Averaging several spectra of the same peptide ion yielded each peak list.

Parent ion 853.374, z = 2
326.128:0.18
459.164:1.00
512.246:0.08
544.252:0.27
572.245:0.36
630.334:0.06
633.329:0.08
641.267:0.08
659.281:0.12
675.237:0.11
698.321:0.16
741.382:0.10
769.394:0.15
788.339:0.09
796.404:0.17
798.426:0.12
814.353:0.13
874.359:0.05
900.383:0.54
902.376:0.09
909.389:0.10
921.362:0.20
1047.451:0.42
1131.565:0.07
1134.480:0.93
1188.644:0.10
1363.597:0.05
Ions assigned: 512.246 (y(4)), 698.321 (y(5)), 900.383 (y(7)), 1047.451 (y(8)), 1134.480 (y(9)), 459.164 (b(4)), 572.245 (b(5)), 659.281 (b(6)), 326.128 (b(3)-H2O), 641.267 (b(6)-H2O), 788.339 (b(7)-H2O), 544.252 (a(5))
Potential peptides:
1. DLDDISFSDWFMSK | 0.90
Modifications: none; Formula: C77H108N16O26S; Calculated monoisotopic mass: 1704.7341 Da; Bond coverage: 6 of 13; Protein's organism: Zea mays; Order taken from the database: D1-D4, S8-D9, F11-K14

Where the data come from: The sample was obtained from Zea mays. For these spectra the fragmentation method was CID.